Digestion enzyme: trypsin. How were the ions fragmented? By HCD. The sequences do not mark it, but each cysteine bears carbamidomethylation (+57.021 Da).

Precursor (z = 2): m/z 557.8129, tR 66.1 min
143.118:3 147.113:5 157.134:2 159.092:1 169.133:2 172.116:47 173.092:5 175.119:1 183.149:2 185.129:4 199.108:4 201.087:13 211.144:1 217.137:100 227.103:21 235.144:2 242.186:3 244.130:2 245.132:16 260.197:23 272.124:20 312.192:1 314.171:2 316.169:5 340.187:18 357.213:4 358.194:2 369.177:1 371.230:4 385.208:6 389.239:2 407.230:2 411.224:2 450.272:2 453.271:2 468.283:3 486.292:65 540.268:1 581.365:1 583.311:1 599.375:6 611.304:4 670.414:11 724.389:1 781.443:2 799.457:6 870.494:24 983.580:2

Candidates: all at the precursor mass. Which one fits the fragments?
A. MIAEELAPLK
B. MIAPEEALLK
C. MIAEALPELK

Option C. A count of matched b and y ions gives 8 for A, 7 for B and 11 for C.

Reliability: 0.99
Assigned peaks: 147.113 y(1), 157.134 int(IA-CO), 173.092 int(AE-CO), 183.149 int(LP-CO), 185.129 int(IA), 199.108 int(PE-CO), 201.087 int(AE), 211.144 int(LP), 217.137 a(2), 227.103 int(PE), 242.186 y(2)-H2O, 245.132 b(2), 260.197 y(2), 272.124 int(AEA), 314.171 int(IAE), 316.169 b(3), 340.187 int(LPE), 371.230 y(3)-H2O, 385.208 int(IAEA), 389.239 y(3), 411.224 int(EALP), 453.271 int(LPEL), 468.283 y(4)-H2O, 486.292 y(4), 581.365 y(5)-H2O, 599.375 y(5), 670.414 y(6), 781.443 y(7)-H2O, 799.457 y(7), 870.494 y(8), 983.580 y(9)